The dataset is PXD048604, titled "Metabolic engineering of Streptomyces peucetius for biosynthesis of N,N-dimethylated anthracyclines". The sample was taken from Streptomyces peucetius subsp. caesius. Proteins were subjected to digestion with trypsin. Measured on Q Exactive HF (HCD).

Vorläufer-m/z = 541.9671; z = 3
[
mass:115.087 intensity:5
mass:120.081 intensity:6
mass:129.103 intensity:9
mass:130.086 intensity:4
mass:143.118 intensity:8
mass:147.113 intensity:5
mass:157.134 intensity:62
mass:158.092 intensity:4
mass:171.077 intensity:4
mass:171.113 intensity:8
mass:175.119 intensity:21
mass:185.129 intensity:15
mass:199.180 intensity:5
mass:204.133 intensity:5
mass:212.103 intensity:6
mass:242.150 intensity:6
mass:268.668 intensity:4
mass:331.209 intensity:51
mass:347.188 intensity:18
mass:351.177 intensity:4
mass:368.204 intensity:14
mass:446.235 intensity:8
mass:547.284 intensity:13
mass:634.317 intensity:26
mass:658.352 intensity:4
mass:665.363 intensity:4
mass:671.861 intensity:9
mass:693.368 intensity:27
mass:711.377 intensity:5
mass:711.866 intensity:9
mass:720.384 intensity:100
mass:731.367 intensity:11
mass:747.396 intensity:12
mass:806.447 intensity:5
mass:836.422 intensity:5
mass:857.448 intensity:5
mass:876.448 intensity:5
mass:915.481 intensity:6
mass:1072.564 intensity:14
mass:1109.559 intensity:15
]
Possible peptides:
1. ALPNRPVEISTDGVR	confident, 99%
PTMs: none | Formula: C69H118N22O23 | Theoretical neutral mass: 1622.8740 Da | Explained intensity: 73% | Cleavages seen: 10 of 14 | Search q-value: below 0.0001 | Order not fixed by the main ion series: A1-L2, N4-R5, P6-V7, G13-V14
Assigned peaks: y_1 175.119; y_3 331.209; y_4 446.235; y_5 547.284; y_6 634.317; y_7 747.396; y_8 876.448; y_10 1072.564; y_12++ 671.861; y_13++ 720.384; b_2 185.129; y_1-NH3 158.092; y_13-H2O++ 711.377; y_13-NH3++ 711.866; a_2 157.134; internal PN 212.103; internal PNR 368.204; internal PNRPVE 693.368